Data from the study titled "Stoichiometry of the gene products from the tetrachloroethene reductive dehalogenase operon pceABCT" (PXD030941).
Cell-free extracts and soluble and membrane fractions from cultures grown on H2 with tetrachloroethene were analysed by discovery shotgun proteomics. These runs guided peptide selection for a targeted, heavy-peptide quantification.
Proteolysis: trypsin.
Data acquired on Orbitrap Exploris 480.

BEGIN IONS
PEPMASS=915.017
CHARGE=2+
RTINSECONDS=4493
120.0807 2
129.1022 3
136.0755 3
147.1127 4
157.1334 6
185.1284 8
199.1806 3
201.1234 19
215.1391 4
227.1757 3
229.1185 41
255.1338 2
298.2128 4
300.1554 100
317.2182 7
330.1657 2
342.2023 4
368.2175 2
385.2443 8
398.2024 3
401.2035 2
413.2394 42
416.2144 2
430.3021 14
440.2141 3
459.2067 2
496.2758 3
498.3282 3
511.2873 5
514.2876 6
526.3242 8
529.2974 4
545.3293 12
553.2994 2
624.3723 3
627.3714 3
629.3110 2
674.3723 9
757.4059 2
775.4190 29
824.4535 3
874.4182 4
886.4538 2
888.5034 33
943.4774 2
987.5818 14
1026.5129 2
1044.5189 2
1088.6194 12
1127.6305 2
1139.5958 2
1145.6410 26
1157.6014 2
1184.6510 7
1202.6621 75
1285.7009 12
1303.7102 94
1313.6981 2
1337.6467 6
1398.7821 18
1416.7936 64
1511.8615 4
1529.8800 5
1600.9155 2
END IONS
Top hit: DIAILTGGTVITEDLGLK
Certainty: confident
Not ruled out: none in contention
Modified residues: none
Intensity explained: 89%
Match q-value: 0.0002
Precursor neutral mass: 1828.019 Da
What each peak is: y1-H2O = 129.1022 | y1 = 147.1127 | internal-IA-CO = 157.1334 | internal-IA = 185.1284 | internal-IL-CO = 199.1806 | a2 = 201.1234 | internal-LT = 215.1391 | internal-IL = 227.1757 | b2 = 229.1185 | internal-IAI = 298.2128 | b3 = 300.1554 | y3 = 317.2182 | a4 = 385.2443 | b4 = 413.2394 | y4 = 430.3021 | internal-ITED = 459.2067 | a5 = 498.3282 | b5 = 526.3242 | y5 = 545.3293 | b6 = 627.3714 | y6 = 674.3723 | y7-H2O = 757.4059 | y7 = 775.4190 | b9-H2O = 824.4535 | y8 = 888.5034 | y10 = 1088.6194 | y11-H2O = 1127.6305 | y11 = 1145.6410 | y12-H2O = 1184.6510 | y12 = 1202.6621 | y13-H2O = 1285.7009 | y13 = 1303.7102 | y14-H2O = 1398.7821 | y14 = 1416.7936 | y15-H2O = 1511.8615 | y15 = 1529.8800 | y16 = 1600.9155